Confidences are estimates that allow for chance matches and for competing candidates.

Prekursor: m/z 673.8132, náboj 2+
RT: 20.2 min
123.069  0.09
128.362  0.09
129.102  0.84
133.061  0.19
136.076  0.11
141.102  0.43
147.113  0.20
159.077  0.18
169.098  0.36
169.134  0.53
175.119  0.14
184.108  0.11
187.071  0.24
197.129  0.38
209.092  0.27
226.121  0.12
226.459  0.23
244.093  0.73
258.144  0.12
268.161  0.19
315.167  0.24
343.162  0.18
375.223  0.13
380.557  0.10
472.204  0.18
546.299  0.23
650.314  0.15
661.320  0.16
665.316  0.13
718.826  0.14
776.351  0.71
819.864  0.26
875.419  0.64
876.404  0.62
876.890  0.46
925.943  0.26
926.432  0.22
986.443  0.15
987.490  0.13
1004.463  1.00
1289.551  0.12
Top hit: DAGVEVDDSVANR - 99%
Formula: C53H87N17O24; Calculated mass: 1345.6110 Da; Mass error: +0.6 ppm; Share of listed intensity explained: 42%; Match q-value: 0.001; Neutral mass: 1345.612 Da; Order not shown by the fragments: D1-A2, S9-N12
Assignments: 159.077 a2, 175.119 y1, 187.071 b2, 244.093 b3, 258.144 internal SVA, 315.167 a4, 343.162 b4, 472.204 b5, 546.299 y5, 661.320 y6, 776.351 y7, 875.419 y8, 986.443 y9-H2O, 1004.463 y9

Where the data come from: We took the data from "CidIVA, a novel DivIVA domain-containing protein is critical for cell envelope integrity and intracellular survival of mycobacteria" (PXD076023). Recorded for this sample: organism: Mycobacterium smegmatis; material: cell lysate immunoprecipitate; treatment: anti-FLAG pull-down; time: 12 h growth. Protein digestion was performed with trypsin. The fragmentation method was HCD, and the measurements were made on orbitrap.